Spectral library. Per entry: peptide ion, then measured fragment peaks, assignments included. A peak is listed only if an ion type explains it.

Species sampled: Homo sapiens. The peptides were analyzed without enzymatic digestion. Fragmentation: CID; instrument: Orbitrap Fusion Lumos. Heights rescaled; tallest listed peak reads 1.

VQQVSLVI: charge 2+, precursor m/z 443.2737
132.10 = 0.070 (y1)
213.16 = 0.021 (y2-18)
231.17 = 0.193 (y2)
300.19 = 0.147 (internal-VSL)
344.25 = 0.085 (y3)
356.19 = 0.023 (b3)
413.28 = 0.014 (y4-18)
455.26 = 0.249 (b4)
524.28 = 0.012 (b5-18)
530.36 = 0.020 (y5)
542.29 = 0.116 (b5)
637.37 = 0.049 (b6-18)
655.38 = 0.364 (b6)
736.44 = 0.071 (b7-18)
754.45 = 1.000 (b7)
768.46 = 0.014 (y7-18)
Assignment confidence: 99%

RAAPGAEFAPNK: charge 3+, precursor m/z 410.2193
120.08 = 0.090 (imm. F)
201.09 = 0.023 (internal-AE)
262.65 = 0.458 (b6^2+)
288.66 = 0.485 (y5^2+)
299.18 = 0.141 (b3)
327.17 = 0.858 (b7^2+)
341.18 = 0.032 (y3-17)
344.18 = 0.125 (y6-18^2+)
353.18 = 0.171 (y6^2+)
355.16 = 0.110 (internal-PGAE)
358.21 = 0.711 (y3)
379.70 = 0.024 (y7-18^2+)
388.70 = 0.041 (y7^2+)
391.70 = 0.039 (b8-18^2+)
412.22 = 0.025 (y4-17)
427.22 = 0.028 (b9-18^2+)
429.24 = 0.594 (y4)
436.22 = 1.000 (b9^2+)
453.26 = 0.442 (b5)
524.30 = 0.470 (b6)
559.29 = 0.037 (y5-17)
576.31 = 0.995 (y5)
653.34 = 0.609 (b7)
687.34 = 0.094 (y6-18)
705.36 = 0.121 (y6)
800.40 = 0.037 (b8)
Assignment confidence: 99%